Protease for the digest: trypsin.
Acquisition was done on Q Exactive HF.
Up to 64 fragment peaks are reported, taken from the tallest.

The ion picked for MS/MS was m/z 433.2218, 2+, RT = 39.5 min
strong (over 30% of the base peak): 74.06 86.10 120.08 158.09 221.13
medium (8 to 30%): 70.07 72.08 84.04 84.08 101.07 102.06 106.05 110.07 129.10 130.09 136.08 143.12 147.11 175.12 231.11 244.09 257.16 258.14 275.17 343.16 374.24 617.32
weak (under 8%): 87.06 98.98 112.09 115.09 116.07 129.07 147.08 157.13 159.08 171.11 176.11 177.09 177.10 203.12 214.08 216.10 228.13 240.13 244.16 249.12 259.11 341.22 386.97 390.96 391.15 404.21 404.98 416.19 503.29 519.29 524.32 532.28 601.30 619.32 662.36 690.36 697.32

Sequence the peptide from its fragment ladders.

The uncharged mass of the precursor at m/z 433.2218 (2+) is 864.429 Da.

y series, read from the C-terminus, beginning at water plus a proton (19.018):
y1 147.11: +128.09 = K
y2 275.17: +128.06 = Q
y3 374.24: +99.07 = V
y4 503.29: +129.05 = E
y5 617.32: +114.03 = N
Difference between MH+ and the last y ion: 248.12 = a gap that could be F + T

The steps fix <248.12>NEVQK, where a mass stands for residues that they leave open.

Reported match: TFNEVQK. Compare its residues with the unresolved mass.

248.12: TF, 248.116 by calculation
The peptide's calculated mass is 864.434 Da.

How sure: highly likely, 90%
Ions assigned:
147.11 y1
275.17 y2
374.24 y3
503.29 y4
617.32 y5
249.12 b2
129.10 y1-H2O
130.09 y1-NH3
257.16 y2-H2O
258.14 y2-NH3
231.11 b2-H2O
74.06 a1
221.13 a2
216.10 NE-CO internal
228.13 VQ internal
244.09 NE internal
343.16 NEV internal
72.08 immonium V
84.04 immonium E-H2O
84.08 immonium K-NH3
87.06 immonium N
101.07 immonium Q
102.06 immonium E
120.08 immonium F